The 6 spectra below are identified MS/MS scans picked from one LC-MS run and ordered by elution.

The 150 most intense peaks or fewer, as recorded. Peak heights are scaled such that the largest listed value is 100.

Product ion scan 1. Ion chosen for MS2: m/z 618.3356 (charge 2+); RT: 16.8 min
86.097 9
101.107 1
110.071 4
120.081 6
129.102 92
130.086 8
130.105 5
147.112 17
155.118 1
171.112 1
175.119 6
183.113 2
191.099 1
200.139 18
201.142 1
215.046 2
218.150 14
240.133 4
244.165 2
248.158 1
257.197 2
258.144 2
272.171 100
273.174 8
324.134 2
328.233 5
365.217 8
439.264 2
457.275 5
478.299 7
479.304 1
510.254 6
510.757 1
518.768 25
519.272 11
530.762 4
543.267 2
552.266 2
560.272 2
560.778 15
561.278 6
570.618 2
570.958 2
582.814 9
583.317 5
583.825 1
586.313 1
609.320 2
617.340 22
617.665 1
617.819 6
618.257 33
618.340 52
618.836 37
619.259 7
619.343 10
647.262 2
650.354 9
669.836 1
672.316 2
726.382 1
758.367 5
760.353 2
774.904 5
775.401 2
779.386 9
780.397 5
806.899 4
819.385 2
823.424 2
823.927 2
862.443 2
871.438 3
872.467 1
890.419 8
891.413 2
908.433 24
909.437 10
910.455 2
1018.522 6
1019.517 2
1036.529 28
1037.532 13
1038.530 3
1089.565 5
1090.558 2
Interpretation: AKKEEGDIFAK (prob. 99%)
Calculated mass: 1234.6558 Da
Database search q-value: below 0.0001
Stretches of unproven order: G6-D7
Interpreted peaks: immonium L/I 86.097, immonium K 101.107, immonium F 120.081, y1-H2O 129.102, y1-NH3 130.086, y1-H2O 13C 130.105, y1 147.112, b2-NH3 183.113, b2 200.139, b2 13C 201.142, y2 218.150, KE-H2O internal 240.133, KK internal 257.197, KE internal 258.144, b3 328.233, y3 365.217, b4-H2O 439.264, b4 457.275, y4 478.299, y4 13C 479.304, y9-NH3++ 510.254, y9-NH3++ 13C 510.757, y9++ 518.768, y9++ 13C 519.272, y10++ 582.814, y10++ 13C 583.317, b5 586.313, y6 650.354, b7 758.367, y7 779.386, y8-H2O 890.419, y8 908.433, y8 13C 909.437, b9 1018.522, b9 13C 1019.517, y9 1036.529, y9 13C 1037.532, y9 13C2 1038.530, b10 1089.565, b10 13C 1090.558

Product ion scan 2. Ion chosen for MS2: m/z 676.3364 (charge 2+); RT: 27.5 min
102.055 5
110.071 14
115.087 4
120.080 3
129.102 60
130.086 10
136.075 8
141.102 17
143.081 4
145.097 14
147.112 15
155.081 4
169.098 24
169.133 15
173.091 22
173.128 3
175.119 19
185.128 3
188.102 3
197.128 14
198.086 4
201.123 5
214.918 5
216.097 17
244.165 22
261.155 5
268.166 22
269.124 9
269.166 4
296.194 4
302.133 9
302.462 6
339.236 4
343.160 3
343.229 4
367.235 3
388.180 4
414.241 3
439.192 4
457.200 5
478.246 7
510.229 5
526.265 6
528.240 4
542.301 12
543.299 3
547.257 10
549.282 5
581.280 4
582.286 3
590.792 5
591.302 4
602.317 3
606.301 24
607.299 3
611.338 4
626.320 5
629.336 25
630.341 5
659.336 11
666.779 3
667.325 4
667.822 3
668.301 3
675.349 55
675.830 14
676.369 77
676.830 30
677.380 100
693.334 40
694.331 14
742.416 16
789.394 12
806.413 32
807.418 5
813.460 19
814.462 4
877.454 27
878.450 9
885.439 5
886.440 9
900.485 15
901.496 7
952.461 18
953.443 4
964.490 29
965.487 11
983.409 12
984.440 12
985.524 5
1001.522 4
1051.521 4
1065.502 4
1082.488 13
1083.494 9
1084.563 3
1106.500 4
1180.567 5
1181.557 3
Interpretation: ATNTSALSGAGVM(ox)R (prob. 99%)
Calculated mass: 1350.6562 Da
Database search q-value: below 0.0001
Stretches of unproven order: A1-T2, N3-T4, G11-M13
Interpreted peaks: a2 145.097, b2-H2O 155.081, b2 173.091, y1 175.119, SGA-H2O internal 198.086, SGA internal 216.097, b3-H2O 269.124, b4 388.180, b5-H2O 457.200, y4 478.246, b6-H2O 528.240, y6-CH4SO 542.301, y5 549.282, y6 606.301, y6 13C 607.299, y7-CH4SO 629.336, y7-CH4SO 13C 630.341, b7 659.336, prec-H2O++ 667.325, prec-H2O++ 13C 667.822, y7 693.334, y8-CH4SO 742.416, y8-NH3 789.394, y8 806.413, y8 13C 807.418, y9-CH4SO 813.460, y9-CH4SO 13C 814.462, y9 877.454, y9 13C 878.450, y10-CH4SO 900.485, y10-CH4SO 13C 901.496, y10 964.490, y10 13C 965.487

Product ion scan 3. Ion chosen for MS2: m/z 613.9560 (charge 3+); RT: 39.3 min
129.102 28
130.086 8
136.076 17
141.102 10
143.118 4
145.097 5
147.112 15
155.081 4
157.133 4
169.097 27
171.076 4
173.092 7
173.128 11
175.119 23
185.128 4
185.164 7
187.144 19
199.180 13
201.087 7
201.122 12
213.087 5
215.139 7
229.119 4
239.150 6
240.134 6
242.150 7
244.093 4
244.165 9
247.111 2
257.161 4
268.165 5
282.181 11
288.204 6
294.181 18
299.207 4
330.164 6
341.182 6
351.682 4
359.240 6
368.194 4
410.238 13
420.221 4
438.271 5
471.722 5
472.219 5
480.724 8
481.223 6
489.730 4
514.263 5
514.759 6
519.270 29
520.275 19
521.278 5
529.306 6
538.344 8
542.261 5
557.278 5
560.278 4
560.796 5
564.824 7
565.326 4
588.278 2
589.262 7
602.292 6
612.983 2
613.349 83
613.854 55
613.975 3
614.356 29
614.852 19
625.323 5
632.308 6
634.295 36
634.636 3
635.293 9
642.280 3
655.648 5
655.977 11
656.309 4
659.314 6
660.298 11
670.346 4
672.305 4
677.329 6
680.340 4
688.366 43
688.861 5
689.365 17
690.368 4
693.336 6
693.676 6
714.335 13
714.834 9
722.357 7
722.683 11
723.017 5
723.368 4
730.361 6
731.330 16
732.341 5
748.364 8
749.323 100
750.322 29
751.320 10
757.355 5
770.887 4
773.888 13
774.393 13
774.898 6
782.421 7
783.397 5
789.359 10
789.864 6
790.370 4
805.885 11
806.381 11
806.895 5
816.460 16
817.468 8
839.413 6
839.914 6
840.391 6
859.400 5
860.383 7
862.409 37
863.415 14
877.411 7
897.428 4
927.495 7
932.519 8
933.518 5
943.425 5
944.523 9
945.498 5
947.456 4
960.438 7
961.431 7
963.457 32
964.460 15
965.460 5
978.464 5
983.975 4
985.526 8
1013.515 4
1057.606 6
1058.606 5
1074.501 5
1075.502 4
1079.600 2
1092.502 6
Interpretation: QGKYEAAETLDDC(cam)AIR (prob. 98%)
Calculated mass: 1838.8469 Da
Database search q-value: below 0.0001
Stretches of unproven order: Q1-A6
Interpreted peaks: immonium Y 136.076, y1 175.119, y2 288.204, b6-H2O++ 330.164, y3 359.240, b9-H2O++ 480.724, b9-H2O++ 13C 481.223, b9++ 489.730, y4 519.270, y4 13C 520.275, y4 13C2 521.278, b5-H2O 588.278, b5-NH3 589.262, y5 634.295, y5 13C 635.293, b6-H2O 659.314, b6-NH3 660.298, b6 677.329, b7-H2O 730.361, b7-NH3 731.330, b7 748.364, y6 749.323, y6 13C 750.322, y6 13C2 751.320, b8-H2O 859.400, b8-NH3 860.383, y7 862.409, y7 13C 863.415, b8 877.411, b9-H2O 960.438, y8 963.457, y8 13C 964.460, y8 13C2 965.460, b9 978.464, b10-NH3 1074.501, b10-NH3 13C 1075.502, y9 1092.502

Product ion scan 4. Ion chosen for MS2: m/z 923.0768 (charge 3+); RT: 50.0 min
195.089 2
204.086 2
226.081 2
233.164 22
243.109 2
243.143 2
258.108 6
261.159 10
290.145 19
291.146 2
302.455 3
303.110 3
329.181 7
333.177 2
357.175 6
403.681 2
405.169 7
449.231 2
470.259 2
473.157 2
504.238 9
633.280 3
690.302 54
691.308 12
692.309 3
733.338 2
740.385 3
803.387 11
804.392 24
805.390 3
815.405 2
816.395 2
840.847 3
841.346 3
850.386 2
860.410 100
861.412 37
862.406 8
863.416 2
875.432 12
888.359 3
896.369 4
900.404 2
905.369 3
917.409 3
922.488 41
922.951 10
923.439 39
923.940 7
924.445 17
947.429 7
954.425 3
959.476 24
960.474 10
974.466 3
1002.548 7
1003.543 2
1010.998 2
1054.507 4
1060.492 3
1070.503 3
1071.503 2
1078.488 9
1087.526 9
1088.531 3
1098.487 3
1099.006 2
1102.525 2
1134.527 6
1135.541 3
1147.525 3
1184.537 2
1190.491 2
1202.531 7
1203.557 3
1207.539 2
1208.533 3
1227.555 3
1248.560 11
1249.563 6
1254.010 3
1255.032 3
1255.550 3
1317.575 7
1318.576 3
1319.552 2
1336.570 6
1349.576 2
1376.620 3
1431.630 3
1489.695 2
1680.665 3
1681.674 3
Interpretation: IFSENKNNMEENDDQVGIGEVDDR (prob. 99%)
Calculated mass: 2766.2039 Da
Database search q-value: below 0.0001
Stretches of unproven order: I1-F2, S3-M9, D23-R24
Interpreted peaks: a2 233.164, NK internal 243.143, b2 261.159, y2 290.145, y2 13C 291.146, y3 405.169, NDDQ internal 473.157, y4 504.238, y5 633.280, y6 690.302, y6 13C 691.308, y6 13C2 692.309, y7 803.387, b7-H2O 815.405, b7-NH3 816.395, b14++ 840.847, b14++ 13C 841.346, y8 860.410, y8 13C 861.412, b15-NH3++ 896.369, prec-NH3+++ 917.409, y9 959.476, y9 13C 960.474, b9-H2O 1060.492, y10-NH3 1070.503, y10-NH3 13C 1071.503, b9 1078.488, y10 1087.526, y10 13C 1088.531, y11-H2O 1184.537, b10-NH3 1190.491, b10 1207.539, b10 13C 1208.533, y22++ 1254.010, y12 1317.575, y12 13C 1318.576, b11-NH3 1319.552, b11 1336.570, y13 1431.630, b14 1680.665, b14 13C 1681.674
Apparently also in the isolation window: AADVLQNC(cam)VAPM(ox)VQDAK [z=2] - b3 258.108, y3 333.177, b4 357.175, b5 470.259, y7 804.392, y10 1134.527, y11 1248.560, y12 1376.620

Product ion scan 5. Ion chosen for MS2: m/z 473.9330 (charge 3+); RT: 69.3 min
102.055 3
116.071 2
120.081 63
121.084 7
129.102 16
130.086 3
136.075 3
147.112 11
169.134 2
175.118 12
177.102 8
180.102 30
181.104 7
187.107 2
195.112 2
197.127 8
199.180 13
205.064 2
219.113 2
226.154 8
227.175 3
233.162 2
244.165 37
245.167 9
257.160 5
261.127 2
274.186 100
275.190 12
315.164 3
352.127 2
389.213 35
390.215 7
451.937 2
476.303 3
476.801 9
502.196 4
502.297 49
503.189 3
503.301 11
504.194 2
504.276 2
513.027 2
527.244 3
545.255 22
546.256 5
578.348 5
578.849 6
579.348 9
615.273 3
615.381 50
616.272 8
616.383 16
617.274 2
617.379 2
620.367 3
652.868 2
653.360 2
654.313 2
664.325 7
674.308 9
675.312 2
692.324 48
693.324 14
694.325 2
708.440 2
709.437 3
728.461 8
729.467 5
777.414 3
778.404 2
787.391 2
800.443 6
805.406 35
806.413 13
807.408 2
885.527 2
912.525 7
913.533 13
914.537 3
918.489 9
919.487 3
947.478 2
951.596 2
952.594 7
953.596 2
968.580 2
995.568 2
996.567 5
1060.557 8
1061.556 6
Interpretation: KGETEFLLLDVR (prob. 99%)
Calculated mass: 1418.7769 Da
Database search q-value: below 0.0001
Stretches of unproven order: K1-E3, T4-E5
Interpreted peaks: immonium E 102.055, immonium F 120.081, immonium F 13C 121.084, y1 175.118, y3++ 195.112, LL-CO internal 199.180, LL internal 227.175, y2-NH3 257.160, y2 274.186, y2 13C 275.190, b3 315.164, y3 389.213, y3 13C 390.215, y4 502.297, y4 13C 503.301, b5-H2O 527.244, b5 545.255, b5 13C 546.256, y5 615.381, y5 13C 616.383, a6 664.325, b6-H2O 674.308, b6-H2O 13C 675.312, b6 692.324, b6 13C 693.324, b6 13C2 694.325, y6 728.461, y6 13C 729.467, a7 777.414, b7-H2O 787.391, b7 805.406, b7 13C 806.413, b8 918.489, b8 13C 919.487

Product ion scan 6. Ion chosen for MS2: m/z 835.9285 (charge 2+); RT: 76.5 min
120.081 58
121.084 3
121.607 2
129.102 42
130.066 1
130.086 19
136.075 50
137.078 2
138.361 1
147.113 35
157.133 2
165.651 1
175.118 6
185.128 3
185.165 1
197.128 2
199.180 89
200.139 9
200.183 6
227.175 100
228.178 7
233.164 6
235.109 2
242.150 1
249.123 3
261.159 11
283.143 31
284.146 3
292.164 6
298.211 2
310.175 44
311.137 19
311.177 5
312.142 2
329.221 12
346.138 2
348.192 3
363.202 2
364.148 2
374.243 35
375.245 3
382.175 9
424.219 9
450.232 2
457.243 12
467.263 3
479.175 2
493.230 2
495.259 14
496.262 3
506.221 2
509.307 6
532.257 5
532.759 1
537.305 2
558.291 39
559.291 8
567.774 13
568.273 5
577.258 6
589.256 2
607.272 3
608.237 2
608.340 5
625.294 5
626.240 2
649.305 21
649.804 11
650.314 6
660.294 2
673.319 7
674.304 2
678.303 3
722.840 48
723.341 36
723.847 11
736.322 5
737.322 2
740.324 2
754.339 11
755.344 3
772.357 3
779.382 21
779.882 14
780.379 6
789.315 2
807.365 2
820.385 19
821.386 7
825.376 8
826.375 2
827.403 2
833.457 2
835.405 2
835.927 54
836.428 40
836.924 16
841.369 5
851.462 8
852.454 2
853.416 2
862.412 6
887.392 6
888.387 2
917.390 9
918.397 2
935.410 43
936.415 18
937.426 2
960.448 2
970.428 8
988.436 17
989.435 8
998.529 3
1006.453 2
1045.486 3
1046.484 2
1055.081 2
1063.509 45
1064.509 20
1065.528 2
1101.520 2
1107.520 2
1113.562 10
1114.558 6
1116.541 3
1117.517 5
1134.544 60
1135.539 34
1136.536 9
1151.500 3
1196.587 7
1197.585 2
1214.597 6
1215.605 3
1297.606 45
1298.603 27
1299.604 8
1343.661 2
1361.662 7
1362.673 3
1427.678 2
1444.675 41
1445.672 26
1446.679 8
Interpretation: ILFYAKDFDTFYK (prob. 99%)
Calculated mass: 1669.8392 Da
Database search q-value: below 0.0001
Stretches of unproven order: none
Interpreted peaks: immonium F 120.081, immonium F 13C 121.084, y1-H2O 129.102, y1-NH3 130.086, immonium Y 136.075, immonium Y 13C 137.078, y1 147.113, a2 199.180, AK internal 200.139, a2 13C 200.183, b2 227.175, b2 13C 228.178, LF-CO internal 233.164, YA internal 235.109, TF internal 249.123, LF internal 261.159, FY-CO internal 283.143, FY-CO internal 13C 284.146, y2-H2O 292.164, y2 310.175, FY internal 311.137, y2 13C 311.177, FY internal 13C 312.142, FDT-H2O internal 346.138, YAK internal 363.202, FDT internal 364.148, b3 374.243, b3 13C 375.245, FYA internal 382.175, LFY internal 424.219, y3 457.243, DFDT internal 479.175, LFYA internal 495.259, LFYA internal 13C 496.262, KDFD internal 506.221, a4 509.307, y8++ 532.257, y8++ 13C 532.759, b4 537.305, y4 558.291, y4 13C 559.291, y9++ 567.774, y9++ 13C 568.273, b5 608.340, y10++ 649.305, y10++ 13C 649.804, y5 673.319, y11++ 722.840, y11++ 13C 723.341, y11++ 13C2 723.847, y12++ 779.382, y12++ 13C 779.882, y12++ 13C2 780.379, y6 820.385, y6 13C 821.386, b7-H2O 833.457, prec++ 835.927, prec++ 13C 836.428, prec++ 13C2 836.924, b7 851.462, y7 935.410, y7 13C 936.415, y7 13C2 937.426, b8 998.529, y8-H2O 1045.486, y8-H2O 13C 1046.484, y8 1063.509, y8 13C 1064.509, b9 1113.562, b9 13C 1114.558, y9-H2O 1116.541, y9-NH3 1117.517, y9 1134.544, y9 13C 1135.539, y9 13C2 1136.536, b10-H2O 1196.587, b10-H2O 13C 1197.585, b10 1214.597, b10 13C 1215.605, y10 1297.606, y10 13C 1298.603, y10 13C2 1299.604, b11-H2O 1343.661, b11 1361.662, b11 13C 1362.673, y11 1444.675, y11 13C 1445.672, y11 13C2 1446.679

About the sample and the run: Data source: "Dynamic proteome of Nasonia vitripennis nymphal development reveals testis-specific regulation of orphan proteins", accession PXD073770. Sample: Nasonia vitripennis. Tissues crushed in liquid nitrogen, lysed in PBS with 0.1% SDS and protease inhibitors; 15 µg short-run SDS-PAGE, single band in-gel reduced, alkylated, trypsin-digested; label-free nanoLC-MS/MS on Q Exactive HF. The digest was prepared with trypsin. For these measurements the instrument was Q Exactive HF.